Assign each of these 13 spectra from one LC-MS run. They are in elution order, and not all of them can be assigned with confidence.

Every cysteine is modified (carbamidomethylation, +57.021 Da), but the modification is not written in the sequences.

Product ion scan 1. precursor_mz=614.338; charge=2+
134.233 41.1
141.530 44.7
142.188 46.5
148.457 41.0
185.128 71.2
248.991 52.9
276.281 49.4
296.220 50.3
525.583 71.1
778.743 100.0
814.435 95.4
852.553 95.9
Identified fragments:
y8	814.44
b2 +LA	185.13
Ranked matches:
#1 LAAASPQSAVGQK (prob. 0.60)
#2 other (prob. 0.40)

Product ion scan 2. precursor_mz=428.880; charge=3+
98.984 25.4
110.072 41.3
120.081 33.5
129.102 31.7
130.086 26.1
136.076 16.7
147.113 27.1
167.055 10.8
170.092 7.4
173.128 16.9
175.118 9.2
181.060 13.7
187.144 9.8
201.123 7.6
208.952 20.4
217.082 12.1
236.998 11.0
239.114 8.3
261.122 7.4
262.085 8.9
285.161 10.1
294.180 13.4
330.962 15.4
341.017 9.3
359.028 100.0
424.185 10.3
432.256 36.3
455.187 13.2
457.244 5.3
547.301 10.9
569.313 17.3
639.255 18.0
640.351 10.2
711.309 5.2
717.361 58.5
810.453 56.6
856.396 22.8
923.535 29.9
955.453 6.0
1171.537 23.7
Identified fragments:
y1 +K	147.11
y2 +F	294.18
y3 +Y	457.24
y5 +PY	717.36
y9	1171.54
b2 +LS	201.12
y1-H2O	129.10
y1-NH3	130.09
a2	173.13
internal PYY	424.19
internal SETH	455.19
imm H	110.07
imm F	120.08
imm Y	136.08
Ranked matches:
#1 LSETHPYYFK (prob. 0.99)
Likely co-fragmented peptide: NM[Oxidation]TLGLAHGLSR/3 at m/z 429.23, with y1 175.12, b2 262.09, y4 432.26, y5 569.31, y6 640.35, y8 810.45, y9 923.54

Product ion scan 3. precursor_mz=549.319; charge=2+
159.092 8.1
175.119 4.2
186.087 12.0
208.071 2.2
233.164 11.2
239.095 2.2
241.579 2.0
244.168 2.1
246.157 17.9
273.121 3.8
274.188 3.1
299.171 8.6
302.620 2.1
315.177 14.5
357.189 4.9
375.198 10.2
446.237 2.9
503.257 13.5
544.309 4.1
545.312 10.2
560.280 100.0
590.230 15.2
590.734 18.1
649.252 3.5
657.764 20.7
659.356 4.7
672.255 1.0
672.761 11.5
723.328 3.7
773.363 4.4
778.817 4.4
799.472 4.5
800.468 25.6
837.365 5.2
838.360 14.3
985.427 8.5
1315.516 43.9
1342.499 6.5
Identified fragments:
y5	544.31
y8 +GVV	799.47
b2 +NA	186.09
b3 +I	299.17
Ranked matches:
#1 NAIGVVPTQAK (prob. 0.90)

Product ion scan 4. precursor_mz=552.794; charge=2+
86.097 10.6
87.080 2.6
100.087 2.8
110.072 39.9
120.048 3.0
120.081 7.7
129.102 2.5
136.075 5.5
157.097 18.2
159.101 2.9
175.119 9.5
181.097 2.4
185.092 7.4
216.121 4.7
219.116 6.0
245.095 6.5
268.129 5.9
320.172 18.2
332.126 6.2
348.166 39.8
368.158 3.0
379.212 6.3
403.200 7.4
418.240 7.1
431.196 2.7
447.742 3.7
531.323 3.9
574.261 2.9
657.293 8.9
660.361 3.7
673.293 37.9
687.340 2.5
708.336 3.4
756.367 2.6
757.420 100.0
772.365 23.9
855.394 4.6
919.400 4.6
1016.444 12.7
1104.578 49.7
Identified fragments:
y1 +R	175.12
y4 +GVS	418.24
y5 +I	531.32
y6 +E	660.36
y7 +P	757.42
y7++	379.21
y8++ +H	447.74
b3 +[Gln->pyro-Glu]-QVH	348.17
b5 +PE	574.26
b6 +I	687.34
a3	320.17
precursor	1104.58
internal GV-CO	129.10
internal GV	157.10
imm L/I	86.10
imm H	110.07
Ranked matches:
#1 [Gln->pyro-Glu]-QVHPEIGVSR (prob. 0.99)

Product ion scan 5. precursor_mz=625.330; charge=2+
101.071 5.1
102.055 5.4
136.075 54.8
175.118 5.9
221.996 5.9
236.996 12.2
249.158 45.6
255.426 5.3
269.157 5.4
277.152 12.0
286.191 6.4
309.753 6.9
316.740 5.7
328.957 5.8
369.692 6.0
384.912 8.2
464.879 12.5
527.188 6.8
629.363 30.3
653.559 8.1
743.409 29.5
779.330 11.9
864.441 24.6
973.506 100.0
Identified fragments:
y1 +R	175.12
y6	629.36
y7 +N	743.41
y9 +TE	973.51
b2 +YI	277.15
a2	249.16
imm E	102.06
imm Y	136.08
Ranked matches:
#1 YITENGLAVNR (prob. 0.90)

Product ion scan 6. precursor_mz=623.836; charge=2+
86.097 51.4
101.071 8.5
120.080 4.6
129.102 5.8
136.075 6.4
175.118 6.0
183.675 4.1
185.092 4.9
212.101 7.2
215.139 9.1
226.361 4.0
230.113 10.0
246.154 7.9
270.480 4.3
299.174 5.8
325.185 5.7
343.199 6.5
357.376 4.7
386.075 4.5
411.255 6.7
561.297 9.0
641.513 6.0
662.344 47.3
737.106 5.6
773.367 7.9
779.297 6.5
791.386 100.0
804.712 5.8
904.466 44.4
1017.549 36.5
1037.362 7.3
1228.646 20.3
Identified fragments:
y1 +R	175.12
y2 +A	246.15
y5 +SVE	561.30
y6 +T	662.34
y7 +E	791.39
y8 +I	904.47
y9 +L	1017.55
b2 +QT	230.11
b3 +L	343.20
y7-H2O	773.37
b2-H2O	212.10
b3-H2O	325.19
a1	101.07
internal TL	215.14
imm L/I	86.10
Ranked matches:
#1 QTLIETSVEAR (prob. 0.99)

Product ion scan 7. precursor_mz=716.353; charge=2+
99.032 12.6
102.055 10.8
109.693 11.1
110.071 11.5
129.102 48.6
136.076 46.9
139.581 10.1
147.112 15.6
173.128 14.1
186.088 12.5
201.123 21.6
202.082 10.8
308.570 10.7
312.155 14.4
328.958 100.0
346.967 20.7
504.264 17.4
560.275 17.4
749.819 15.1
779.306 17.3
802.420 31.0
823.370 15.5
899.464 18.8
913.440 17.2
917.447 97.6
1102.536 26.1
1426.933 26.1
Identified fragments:
y1 +K	147.11
y4 +DEI	504.26
y7 +ANL	802.42
y8 +D	917.45
y10 +NA	1102.54
b2 +LS	201.12
y1-H2O	129.10
b3-H2O	312.16
a2	173.13
imm E	102.06
Ranked matches:
#1 LSENADANLDEIK (prob. 0.99)

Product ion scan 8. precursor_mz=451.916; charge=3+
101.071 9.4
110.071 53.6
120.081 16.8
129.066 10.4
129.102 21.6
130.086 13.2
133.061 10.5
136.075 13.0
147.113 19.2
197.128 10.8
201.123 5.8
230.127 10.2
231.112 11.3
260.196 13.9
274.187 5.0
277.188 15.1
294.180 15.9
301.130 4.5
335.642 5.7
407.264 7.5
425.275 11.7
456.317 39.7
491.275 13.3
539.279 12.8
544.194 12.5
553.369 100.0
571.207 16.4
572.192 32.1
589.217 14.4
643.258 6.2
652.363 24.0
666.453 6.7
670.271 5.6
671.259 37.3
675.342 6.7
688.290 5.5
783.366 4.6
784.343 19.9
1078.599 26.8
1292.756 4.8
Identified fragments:
y1 +K	147.11
y2 +L	260.20
y4 +PV	456.32
y5 +P	553.37
y5++	277.19
y6 +I	666.45
b4	589.22
b5 +V	688.29
y1-H2O	129.10
y1-NH3	130.09
b4-H2O	571.21
b4-NH3	572.19
b5-H2O	670.27
b5-NH3	671.26
b5-H2O++	335.64
b6-H2O	783.37
b6-NH3	784.34
a1	101.07
internal PV	197.13
internal PPV	294.18
internal YH	301.13
internal VIPP	407.26
imm H	110.07
imm Y	136.08
Ranked matches:
#1 QCYHVIPPVLK (prob. 0.99)

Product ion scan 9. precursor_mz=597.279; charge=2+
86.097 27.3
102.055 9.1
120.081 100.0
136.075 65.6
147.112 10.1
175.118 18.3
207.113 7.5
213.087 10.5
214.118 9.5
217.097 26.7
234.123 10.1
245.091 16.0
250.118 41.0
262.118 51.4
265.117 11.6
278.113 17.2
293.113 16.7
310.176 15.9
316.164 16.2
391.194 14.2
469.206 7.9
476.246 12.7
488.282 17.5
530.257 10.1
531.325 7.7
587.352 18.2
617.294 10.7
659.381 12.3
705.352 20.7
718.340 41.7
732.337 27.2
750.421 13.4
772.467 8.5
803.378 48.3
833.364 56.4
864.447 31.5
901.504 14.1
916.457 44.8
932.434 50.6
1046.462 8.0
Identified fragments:
y1 +K	147.11
y2 +Y	310.18
y4 +GY	530.26
y5 +S	617.29
y6 +T	718.34
y7 +D	833.36
y8 +V	932.43
b2 +FN	262.12
b2-NH3	245.09
a2	234.12
internal NV	214.12
imm F	120.08
imm Y	136.08
Ranked matches:
#1 FNVDTSGYYK (prob. 0.99)

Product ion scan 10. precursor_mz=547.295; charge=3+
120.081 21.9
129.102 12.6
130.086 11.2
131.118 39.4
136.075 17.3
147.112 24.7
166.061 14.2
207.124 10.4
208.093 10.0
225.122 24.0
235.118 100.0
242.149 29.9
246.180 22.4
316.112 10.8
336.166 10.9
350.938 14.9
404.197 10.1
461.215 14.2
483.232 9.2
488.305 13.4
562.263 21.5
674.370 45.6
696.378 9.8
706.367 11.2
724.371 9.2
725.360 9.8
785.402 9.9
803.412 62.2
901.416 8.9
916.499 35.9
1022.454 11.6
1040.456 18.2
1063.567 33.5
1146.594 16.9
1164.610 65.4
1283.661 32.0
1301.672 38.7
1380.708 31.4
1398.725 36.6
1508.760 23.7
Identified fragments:
y1 +K	147.11
y2 +V	246.18
y4 +EI	488.31
y6 +GE	674.37
y7 +E	803.41
y8 +I	916.50
y9 +F	1063.57
y10 +T	1164.61
y11 +H	1301.67
y12 +P	1398.73
b2 +IQ	242.15
b6	724.37
y1-H2O	129.10
y1-NH3	130.09
y7-H2O	785.40
y10-H2O	1146.59
y11-H2O	1283.66
y12-H2O	1380.71
y13-H2O	1508.76
b2-NH3	225.12
b6-H2O	706.37
a6	696.38
internal PH-CO	207.12
internal PH	235.12
internal EGE	316.11
internal PHT	336.17
internal PHTF	483.23
internal PHTFIE	725.36
imm F	120.08
Ranked matches:
#1 IQPHTFIEGEEIVK (prob. 0.99)

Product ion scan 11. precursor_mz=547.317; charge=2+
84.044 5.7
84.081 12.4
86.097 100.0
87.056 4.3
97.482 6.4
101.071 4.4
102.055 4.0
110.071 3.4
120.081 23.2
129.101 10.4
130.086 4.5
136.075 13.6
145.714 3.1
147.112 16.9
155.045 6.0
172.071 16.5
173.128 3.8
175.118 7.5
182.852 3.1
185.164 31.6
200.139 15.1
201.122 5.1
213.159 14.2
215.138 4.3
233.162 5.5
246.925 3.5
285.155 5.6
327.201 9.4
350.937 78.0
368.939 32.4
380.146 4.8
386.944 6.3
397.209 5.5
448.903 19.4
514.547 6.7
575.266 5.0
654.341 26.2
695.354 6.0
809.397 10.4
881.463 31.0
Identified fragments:
y1 +K	147.11
y3 +SY	397.21
y6 +GSI	654.34
y8 +NI	881.46
b2 +LV	213.16
b3 +N	327.20
y1-H2O	129.10
y1-NH3	130.09
a2	185.16
internal SI-CO	173.13
internal SI	201.12
internal NIG	285.16
imm K-NH3	84.08
imm L/I	86.10
imm N	87.06
imm Y	136.08
Ranked matches:
#1 LVNIGSISYK (prob. 0.95)

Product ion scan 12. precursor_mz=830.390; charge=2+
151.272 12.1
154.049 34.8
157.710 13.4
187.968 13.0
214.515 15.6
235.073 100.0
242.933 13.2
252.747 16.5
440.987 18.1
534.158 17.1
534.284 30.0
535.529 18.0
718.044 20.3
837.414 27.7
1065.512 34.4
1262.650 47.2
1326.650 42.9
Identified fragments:
y6	534.28
y9 +M[Oxidation]GV	837.41
y11 +DI	1065.51
y14 +GGF	1326.65
b2 +SM[Oxidation]	235.07
Ranked matches:
#1 SM[Oxidation]VGGFDIM[Oxidation]GVGASATK (prob. 0.90)

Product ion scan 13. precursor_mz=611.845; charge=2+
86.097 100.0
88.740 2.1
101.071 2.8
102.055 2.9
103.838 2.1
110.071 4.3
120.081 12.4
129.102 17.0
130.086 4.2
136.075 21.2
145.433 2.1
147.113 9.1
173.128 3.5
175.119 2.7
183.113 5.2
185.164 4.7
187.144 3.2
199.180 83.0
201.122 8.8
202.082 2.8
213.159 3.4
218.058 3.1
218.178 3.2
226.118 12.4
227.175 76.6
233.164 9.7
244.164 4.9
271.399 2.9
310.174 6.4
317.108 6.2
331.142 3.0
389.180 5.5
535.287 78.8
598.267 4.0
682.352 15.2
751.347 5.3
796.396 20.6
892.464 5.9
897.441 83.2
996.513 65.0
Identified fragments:
y1 +K	147.11
y2 +Y	310.17
y4 +PQ	535.29
y5 +F	682.35
y6 +N	796.40
y7 +T	897.44
y8 +V	996.51
b2 +LL	227.18
y1-H2O	129.10
y1-NH3	130.09
a2	199.18
internal VT-CO	173.13
internal VT-H2O	183.11
internal LV-CO	185.16
internal VT	201.12
internal LV	213.16
internal PQ	226.12
internal PQY	389.18
imm L/I	86.10
imm Q	101.07
imm F	120.08
imm Y	136.08
Ranked matches:
#1 LLVTNFPQYK (prob. 0.99)

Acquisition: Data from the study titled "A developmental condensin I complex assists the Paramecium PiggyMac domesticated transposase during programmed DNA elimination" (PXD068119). The analysed material came from Paramecium tetraurelia. The study asks how the Paramecium PiggyMac (Pgm) domesticated transposase and its PgmL partners are targeted during programmed DNA elimination. Proximity labelling proteomes of Pgm and PgmL4a revealed condensin I subunits, and immunoprecipitations of a developmental condensin tested its physical links to the cleavage machinery. The enzyme used for digestion was trypsin. MS/MS acquired on timsTOF Pro 2.